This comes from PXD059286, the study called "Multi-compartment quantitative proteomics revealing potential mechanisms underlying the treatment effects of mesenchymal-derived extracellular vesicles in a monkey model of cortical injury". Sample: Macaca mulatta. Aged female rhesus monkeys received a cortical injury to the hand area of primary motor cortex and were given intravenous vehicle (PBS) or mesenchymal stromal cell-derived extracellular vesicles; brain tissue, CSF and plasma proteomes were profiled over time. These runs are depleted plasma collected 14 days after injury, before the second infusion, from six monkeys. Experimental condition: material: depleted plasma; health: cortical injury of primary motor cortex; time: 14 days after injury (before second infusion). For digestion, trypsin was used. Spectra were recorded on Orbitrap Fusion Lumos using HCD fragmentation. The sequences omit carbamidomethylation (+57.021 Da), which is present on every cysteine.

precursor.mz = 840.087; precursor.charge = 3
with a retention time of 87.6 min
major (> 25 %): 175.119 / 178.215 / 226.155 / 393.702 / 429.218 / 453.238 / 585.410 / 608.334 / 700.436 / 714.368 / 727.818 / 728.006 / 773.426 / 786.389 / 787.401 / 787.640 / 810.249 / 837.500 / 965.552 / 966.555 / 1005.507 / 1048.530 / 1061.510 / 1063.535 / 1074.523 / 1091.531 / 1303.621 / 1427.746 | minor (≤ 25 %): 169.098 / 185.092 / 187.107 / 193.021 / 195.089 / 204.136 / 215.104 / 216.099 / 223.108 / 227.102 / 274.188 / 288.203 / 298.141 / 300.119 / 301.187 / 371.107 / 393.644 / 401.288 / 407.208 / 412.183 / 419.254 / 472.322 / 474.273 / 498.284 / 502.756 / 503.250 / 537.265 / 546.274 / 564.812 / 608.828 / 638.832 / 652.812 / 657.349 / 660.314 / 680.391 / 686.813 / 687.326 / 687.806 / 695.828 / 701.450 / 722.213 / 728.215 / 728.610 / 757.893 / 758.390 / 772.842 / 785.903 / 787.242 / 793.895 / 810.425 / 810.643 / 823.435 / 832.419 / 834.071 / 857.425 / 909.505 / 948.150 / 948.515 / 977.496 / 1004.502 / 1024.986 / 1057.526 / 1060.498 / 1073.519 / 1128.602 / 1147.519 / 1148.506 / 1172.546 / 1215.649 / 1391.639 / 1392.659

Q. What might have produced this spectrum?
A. SYRLHEAFSPDSYQHDLALLR
Confidence: 0.99

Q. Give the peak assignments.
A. 175.12 y1, 288.20 y2, 401.29 y3, 472.32 y4, 585.41 y5, 700.44 y6, 837.50 y7, 419.25 y7++, 965.55 y8, 1128.60 y9, 564.81 y9++, 1215.65 y10, 608.33 y10++, 1427.75 y12, 714.37 y12++, 757.89 y13++, 407.21 b3, 657.35 b5, 786.39 b6, 393.70 b6++, 857.43 b7, 429.22 b7++, 1004.50 b8, 502.76 b8++, 1091.53 b9, 546.27 b9++, 1303.62 b11, 695.83 b12++, 948.52 y8-NH3, 474.27 y8-H2O++, 1073.52 b9-H2O, 537.27 b9-H2O++, 686.81 b12-H2O++, 223.11 a2, 1063.54 a9, 834.07 p-H2O+++, 185.09 internal SP, 300.12 internal SPD, 758.39 y13++ isotope, 966.56 y8 isotope

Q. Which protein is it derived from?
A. Coagulation factor XII (F12, F7FY72), residues 446 to 466 (shared; other genes: 1).

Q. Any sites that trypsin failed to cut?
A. Missed sites: 1, after R3.